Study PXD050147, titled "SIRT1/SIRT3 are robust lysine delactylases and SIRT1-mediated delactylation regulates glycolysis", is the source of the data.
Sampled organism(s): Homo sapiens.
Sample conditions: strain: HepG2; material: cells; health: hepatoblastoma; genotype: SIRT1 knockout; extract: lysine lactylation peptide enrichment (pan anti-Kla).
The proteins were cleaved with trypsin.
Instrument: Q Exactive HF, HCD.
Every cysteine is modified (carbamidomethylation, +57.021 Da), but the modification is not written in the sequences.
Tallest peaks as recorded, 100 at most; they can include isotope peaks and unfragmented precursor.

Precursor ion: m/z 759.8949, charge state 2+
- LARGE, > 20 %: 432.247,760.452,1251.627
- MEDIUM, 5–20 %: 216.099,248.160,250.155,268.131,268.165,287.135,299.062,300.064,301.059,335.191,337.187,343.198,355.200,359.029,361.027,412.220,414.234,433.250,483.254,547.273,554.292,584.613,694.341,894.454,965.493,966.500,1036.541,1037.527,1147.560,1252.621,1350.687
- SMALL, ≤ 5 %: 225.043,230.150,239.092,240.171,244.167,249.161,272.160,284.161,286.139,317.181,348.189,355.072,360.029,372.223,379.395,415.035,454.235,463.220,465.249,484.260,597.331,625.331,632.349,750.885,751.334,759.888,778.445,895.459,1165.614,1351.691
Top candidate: APVSQAAK[Lactyl]FDPSTK
Reliability: 0.75
Precursor neutral mass: 1517.775 Da
Fragment assignments: 216.099 -> internal-SQ, 230.150 -> y2-H2O, 240.171 -> a3, 244.167 -> internal-AK[Lactyl]-CO, 248.160 -> y2, 249.161 -> y2 isotope, 250.155 -> b3-H2O, 268.131 -> internal-PST-H2O, 268.165 -> b3, 272.160 -> internal-AK[Lactyl], 284.161 -> internal-PVS, 286.139 -> internal-PST, 287.135 -> internal-SQA, 317.181 -> y3-H2O, 335.191 -> y3, 337.187 -> b4-H2O, 343.198 -> internal-AAK[Lactyl], 348.189 -> internal-K[Lactyl]F, 355.200 -> b4, 412.220 -> internal-PVSQ, 414.234 -> y4-H2O, 432.247 -> y4, 433.250 -> y4 isotope, 463.220 -> internal-K[Lactyl]FD, 465.249 -> b5-H2O, 483.254 -> b5, 484.260 -> b5 isotope, 547.273 -> y5, 554.292 -> b6, 625.331 -> b7, 694.341 -> y6, 750.885 -> prec-H2O++, 759.888 -> prec++, 894.454 -> y7, 895.459 -> y7 isotope, 965.493 -> y8, 966.500 -> y8 isotope, 1036.541 -> y9, 1147.560 -> y10-NH3, 1251.627 -> y11, 1252.621 -> y11 isotope, 1350.687 -> y12, 1351.691 -> y12 isotope